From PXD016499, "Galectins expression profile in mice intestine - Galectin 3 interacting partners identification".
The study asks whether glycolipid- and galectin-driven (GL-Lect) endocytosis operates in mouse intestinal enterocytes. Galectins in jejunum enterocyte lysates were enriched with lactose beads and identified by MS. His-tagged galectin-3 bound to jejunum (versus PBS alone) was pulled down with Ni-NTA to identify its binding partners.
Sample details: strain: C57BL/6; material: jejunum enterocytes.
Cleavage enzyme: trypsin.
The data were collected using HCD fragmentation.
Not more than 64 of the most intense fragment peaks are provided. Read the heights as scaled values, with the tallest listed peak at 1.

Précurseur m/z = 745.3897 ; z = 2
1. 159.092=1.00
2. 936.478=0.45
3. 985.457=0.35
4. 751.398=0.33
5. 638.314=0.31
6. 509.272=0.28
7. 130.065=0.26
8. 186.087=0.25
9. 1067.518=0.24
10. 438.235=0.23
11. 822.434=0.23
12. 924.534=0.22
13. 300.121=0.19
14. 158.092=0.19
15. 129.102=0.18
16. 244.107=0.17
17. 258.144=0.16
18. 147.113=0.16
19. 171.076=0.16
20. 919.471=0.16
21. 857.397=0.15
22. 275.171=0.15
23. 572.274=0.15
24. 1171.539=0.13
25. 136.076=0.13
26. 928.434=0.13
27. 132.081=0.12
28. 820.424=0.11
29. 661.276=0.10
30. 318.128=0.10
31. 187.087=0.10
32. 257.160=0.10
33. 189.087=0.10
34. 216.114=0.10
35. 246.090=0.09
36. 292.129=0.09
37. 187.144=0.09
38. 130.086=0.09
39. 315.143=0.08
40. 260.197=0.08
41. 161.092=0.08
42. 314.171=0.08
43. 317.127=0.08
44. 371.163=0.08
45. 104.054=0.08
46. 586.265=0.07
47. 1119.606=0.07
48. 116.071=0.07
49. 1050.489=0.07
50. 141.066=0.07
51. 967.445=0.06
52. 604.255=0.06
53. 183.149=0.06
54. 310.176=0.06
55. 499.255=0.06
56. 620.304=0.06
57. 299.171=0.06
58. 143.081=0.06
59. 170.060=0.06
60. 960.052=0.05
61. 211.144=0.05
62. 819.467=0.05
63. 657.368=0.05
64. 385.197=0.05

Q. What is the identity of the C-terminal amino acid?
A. K = lysine.

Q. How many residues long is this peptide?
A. 13 residues in total.

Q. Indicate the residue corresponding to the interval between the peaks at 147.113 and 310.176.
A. They sit 163.063 apart, and that matches tyrosine (Y) (residue mass 163.063).

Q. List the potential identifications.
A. NANASLVYSFLYK
Confidence in the match: 99%
Competing matches: none

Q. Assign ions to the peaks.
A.
- y1, 147.113
- y2, 310.176
- y6, 820.424
- y9, 1119.606
- b2, 186.087
- b4, 371.163
- b10, 1067.518
- y1-H2O, 129.102
- y1-NH3, 130.086
- b10-NH3, 1050.489
- a2, 158.092
- imm(Y), 136.076

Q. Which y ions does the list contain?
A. y1, y2, y6 and y9.

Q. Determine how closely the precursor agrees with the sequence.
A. Error in ppm: +2.4 (calculated m/z 745.3879).

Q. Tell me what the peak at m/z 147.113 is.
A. The ion at m/z 147.113 is y1, corresponding to the last residue (K), charge 1+.